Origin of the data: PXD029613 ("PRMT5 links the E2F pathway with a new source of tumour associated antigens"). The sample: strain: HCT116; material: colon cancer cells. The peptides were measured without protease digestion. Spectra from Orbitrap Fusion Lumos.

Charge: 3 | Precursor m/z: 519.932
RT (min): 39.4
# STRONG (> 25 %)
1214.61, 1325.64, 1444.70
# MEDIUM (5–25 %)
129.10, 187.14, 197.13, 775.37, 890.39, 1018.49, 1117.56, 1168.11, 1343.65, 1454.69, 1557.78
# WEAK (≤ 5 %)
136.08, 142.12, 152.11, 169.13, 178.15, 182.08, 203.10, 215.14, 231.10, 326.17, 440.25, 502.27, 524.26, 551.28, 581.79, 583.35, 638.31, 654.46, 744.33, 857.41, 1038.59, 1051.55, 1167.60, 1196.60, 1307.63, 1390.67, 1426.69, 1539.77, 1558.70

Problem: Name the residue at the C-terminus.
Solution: The residue is tyrosine (Y).

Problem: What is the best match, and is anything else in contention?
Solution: LTEPVKDHNWRY (near certain, 99%)

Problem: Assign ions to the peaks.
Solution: Imm-Y = 136.08; y1 = 182.08; a2 = 187.14; b2-H2O = 197.13; TE-CO internal = 203.10; b2 = 215.14; TE internal = 231.10; b3-H2O = 326.17; PVKD internal = 440.25; y3 = 524.26; y4 = 638.31; y5 = 775.37; y6 = 890.39; y7 = 1018.49; y8 = 1117.56; y9-H2O = 1196.60; y9 = 1214.61; y10-H2O = 1325.64; y10 = 1343.65; y11-H2O = 1426.69; y11 = 1444.70; precursor = 1557.78